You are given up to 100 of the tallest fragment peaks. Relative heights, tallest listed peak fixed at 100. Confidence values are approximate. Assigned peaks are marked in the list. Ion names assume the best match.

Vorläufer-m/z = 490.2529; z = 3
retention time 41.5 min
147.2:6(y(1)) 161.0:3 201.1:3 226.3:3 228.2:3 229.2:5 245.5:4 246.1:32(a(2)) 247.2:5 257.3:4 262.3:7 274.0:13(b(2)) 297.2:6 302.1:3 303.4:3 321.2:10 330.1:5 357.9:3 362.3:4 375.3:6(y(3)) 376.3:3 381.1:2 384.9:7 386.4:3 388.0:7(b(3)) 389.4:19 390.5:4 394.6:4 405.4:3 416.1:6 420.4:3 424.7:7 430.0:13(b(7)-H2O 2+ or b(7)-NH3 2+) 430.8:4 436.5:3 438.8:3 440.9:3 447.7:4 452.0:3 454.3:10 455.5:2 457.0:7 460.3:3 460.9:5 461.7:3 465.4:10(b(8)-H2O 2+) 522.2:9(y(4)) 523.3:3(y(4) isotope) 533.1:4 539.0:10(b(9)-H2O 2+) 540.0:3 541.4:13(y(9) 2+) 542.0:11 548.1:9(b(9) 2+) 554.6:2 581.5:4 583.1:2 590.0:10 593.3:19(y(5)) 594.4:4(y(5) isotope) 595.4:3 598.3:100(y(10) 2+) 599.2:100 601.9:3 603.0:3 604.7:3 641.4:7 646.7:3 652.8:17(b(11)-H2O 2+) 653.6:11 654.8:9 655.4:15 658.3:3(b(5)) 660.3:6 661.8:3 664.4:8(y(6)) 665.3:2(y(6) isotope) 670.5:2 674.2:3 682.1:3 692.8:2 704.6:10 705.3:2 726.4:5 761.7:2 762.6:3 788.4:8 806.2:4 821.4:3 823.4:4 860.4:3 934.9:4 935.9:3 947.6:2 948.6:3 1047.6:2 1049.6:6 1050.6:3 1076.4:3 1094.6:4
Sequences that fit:
* C[Carbamidomethyl]LNNRFAAFIDK	secure
Molecular formula: C65H101N19O18S
Calculated monoisotopic mass: 1467.7293 Da
Bonds covered: 8 of 11
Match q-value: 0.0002
Observed mass: 1467.737 Da
Stretches of unproven order: C1-L2, N4-R5, I10-D11

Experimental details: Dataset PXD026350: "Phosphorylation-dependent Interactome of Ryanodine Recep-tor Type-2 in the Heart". The sample originates from Mus musculus. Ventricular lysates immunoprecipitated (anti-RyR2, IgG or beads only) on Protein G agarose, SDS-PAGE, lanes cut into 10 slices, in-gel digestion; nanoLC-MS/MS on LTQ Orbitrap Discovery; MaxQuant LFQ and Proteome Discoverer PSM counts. Sample conditions: material: heart ventricle lysate. Proteolytic enzyme: trypsin. Acquisition: CID on LTQ Orbitrap Discovery. Fragments were measured at unit resolution, so match them within 0.5 m/z.